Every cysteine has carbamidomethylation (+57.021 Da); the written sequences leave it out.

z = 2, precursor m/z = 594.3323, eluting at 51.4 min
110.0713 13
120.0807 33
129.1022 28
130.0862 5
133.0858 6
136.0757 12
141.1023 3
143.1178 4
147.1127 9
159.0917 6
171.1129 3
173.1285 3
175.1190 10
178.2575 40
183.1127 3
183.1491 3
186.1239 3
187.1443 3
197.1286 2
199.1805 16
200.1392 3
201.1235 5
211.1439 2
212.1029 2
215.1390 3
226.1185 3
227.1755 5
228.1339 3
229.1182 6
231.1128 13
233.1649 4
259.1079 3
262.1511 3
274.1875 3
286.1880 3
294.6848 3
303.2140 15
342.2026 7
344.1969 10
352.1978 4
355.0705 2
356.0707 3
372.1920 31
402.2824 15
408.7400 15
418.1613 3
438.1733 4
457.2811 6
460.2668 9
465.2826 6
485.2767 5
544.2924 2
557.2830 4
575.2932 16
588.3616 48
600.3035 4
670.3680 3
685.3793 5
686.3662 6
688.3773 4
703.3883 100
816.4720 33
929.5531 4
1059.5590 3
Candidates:
- (pyro)-QFLIDWVRK: high
Formula: C58H86N14O13; Precursor error: +0.1 ppm; Bonds covered: 7 of 8; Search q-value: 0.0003; Source protein: ATP-dependent RNA helicase DHX29 (DHX29, Q7Z478); Residues: 381-389; Organism: Homo sapiens; Measured neutral mass: 1186.650 Da; Residues whose order the peaks leave open: Q1-F2
What each peak is: imm(F) (120.08) | y1-18 (129.10) | y1-17 (130.09) | y1 (147.11) | imm(W) (159.09) | int(LI-28) (199.18) | int(ID-28) (201.12) | int(LI) (227.18) | int(ID) (229.12) | a2 (231.11) | b2 (259.11) | y2-17 (286.19) | y4^2 (294.68) | y2 (303.21) | int(LID) (342.20) | a3 (344.20) | y5^2 (352.20) | b3 (372.19) | y3 (402.28) | y6^2 (408.74) | a4 (457.28) | y7^2 (465.28) | b4 (485.28) | int(DWVR) (557.28) | y4 (588.36) | b5 (600.30) | y5-18 (685.38) | y5-17 (686.37) | y5 (703.39) | y6 (816.47) | y7 (929.55)

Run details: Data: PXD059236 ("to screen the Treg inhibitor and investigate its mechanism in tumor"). In terms of species, the sample is from Homo sapiens. Experimental condition: strain: HEK293T expressing RUNX1-Clu-Myc; genotype: overexpression of RUNX1-Clu-Myc; treatment: MG132 then Lanatoside C; dose: MG132 5 µM; time: MG132 1 h, then Lanatoside C 6 h. Digestion protease: trypsin. The measurements used Orbitrap Fusion Lumos as the mass spectrometer and HCD for fragmentation.